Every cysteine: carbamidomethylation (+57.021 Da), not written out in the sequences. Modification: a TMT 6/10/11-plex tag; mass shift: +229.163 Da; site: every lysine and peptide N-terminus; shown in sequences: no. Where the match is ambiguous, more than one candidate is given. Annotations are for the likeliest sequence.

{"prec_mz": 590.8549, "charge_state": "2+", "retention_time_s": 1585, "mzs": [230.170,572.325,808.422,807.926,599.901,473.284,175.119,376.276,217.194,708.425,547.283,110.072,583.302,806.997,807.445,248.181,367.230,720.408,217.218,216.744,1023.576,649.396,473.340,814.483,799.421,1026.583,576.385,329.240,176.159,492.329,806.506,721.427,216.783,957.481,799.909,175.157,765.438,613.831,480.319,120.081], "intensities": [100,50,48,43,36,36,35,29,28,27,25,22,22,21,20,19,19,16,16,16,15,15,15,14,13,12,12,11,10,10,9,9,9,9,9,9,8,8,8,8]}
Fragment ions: 175.119 (y1), 473.284 (y4), 814.483 (y7), 367.230 (b1), 480.319 (b2), 708.425 (b4), 110.072 (imm. H), 230.170 (cleaved tag)
Interpretation: HLLDGIQR [almost certain]
PTMs: only the fixed ones
Elemental formula: C49[13C]4H90N15[15N]O14
Calculated monoisotopic mass: 1179.6927 Da
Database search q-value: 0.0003
Protein: Cysteine sulfinic acid decarboxylase (Csad, Q64611)
Location: 288-295
Organism: Rattus norvegicus
Order not shown by the fragments: L3-D4, G5-Q7

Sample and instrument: The analysed material came from Rattus norvegicus. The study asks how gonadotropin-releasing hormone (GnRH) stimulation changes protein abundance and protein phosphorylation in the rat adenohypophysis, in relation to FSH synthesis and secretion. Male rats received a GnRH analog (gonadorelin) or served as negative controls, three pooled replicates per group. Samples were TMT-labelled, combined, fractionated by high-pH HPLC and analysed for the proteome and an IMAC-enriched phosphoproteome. Recorded for this sample: material: adenohypophysis; multiplexed conditions: negative control and GnRH (gonadorelin) treated. Proteins were digested with trypsin. For these measurements the instrument was Q Exactive HF and fragmentation was done by HCD.